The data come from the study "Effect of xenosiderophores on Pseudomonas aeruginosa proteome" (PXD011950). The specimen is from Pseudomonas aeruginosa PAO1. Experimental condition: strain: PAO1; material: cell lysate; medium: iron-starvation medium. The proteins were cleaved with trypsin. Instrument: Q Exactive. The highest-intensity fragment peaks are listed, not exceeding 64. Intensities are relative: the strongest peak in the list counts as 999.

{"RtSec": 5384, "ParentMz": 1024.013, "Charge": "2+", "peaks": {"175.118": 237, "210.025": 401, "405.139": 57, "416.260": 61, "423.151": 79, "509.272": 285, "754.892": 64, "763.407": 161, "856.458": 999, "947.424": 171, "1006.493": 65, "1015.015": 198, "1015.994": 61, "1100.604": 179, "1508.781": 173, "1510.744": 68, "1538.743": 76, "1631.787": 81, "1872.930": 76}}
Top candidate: GYDSVPGRDLQLSGGELQR
Match confidence: probable, 90%
Other possibilities: none close
Modifications: none
Monoisotopic mass: 2046.0130 Da
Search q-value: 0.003
Precursor neutral mass: 2046.011 Da
Annotated peaks:
y16^2+	856.46
y1	175.12
precursor-H2O^2+	1015.02
y10	1100.60
y14-NH3	1508.78
b9	947.42
y14^2+	763.41
b16	1631.79
b4	423.15
b18	1872.93
y14-NH3^2+	754.89
y3	416.26
b4-H2O	405.14